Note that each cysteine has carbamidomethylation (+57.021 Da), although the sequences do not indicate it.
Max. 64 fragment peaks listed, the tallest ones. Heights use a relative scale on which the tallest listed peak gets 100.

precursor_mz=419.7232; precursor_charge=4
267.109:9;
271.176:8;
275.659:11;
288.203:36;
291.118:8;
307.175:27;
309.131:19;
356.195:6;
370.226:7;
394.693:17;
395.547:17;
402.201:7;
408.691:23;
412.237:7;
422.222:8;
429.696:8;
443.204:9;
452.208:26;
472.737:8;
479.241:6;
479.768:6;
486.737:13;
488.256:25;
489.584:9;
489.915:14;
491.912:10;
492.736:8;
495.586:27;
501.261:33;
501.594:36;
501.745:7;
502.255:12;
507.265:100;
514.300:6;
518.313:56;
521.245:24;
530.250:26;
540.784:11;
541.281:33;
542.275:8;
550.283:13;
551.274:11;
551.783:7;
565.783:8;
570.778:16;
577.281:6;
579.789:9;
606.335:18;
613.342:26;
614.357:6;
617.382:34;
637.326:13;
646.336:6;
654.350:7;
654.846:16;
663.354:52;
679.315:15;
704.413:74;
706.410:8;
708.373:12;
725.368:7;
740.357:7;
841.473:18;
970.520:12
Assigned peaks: 288.203: y_2 +IR; 518.313: y_4 +VM; 617.382: y_5 +V; 704.413: y_6 +S; 841.473: y_7 +H; 970.520: y_8 +E; 606.335: y_10++ +LQ; 663.354: y_11++ +N; 488.256: y_12+++ +H; 507.265: y_13+++ +G; 486.737: b_9++; 530.250: b_10++ +S; 579.789: b_11++ +V; 501.261: b_14+++ +VMI; 271.176: y_2-NH3; 412.237: y_7-H2O++; 540.784: y_9-H2O++; 541.281: y_9-NH3++; 654.350: y_11-H2O++; 654.846: y_11-NH3++; 521.245: b_10-H2O++; 570.778: b_11-H2O++; 267.109: int(EH); 309.131: int(GHN); 356.195: int(NLQ); 501.594: b_14+++ isotope
Match: GVGHNLQEHSVVMIR (high)
Modified residues: none
Chemical formula: C71H118N24O21S
Monoisotopic mass: 1674.8624 Da
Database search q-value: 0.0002
Precursor neutral mass: 1674.864 Da
Termini: one end was not made by the enzyme
Order taken from the database: G1-V2, L6-Q7, V12-M13

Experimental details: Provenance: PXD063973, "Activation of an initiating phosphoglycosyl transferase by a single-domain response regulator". The sample was obtained from Myxococcus xanthus DK 1622. The sample: strain: DK1622 background; material: cells. Proteins were subjected to digestion with trypsin. Instrument: Orbitrap Exploris 480 (fragmentation by HCD).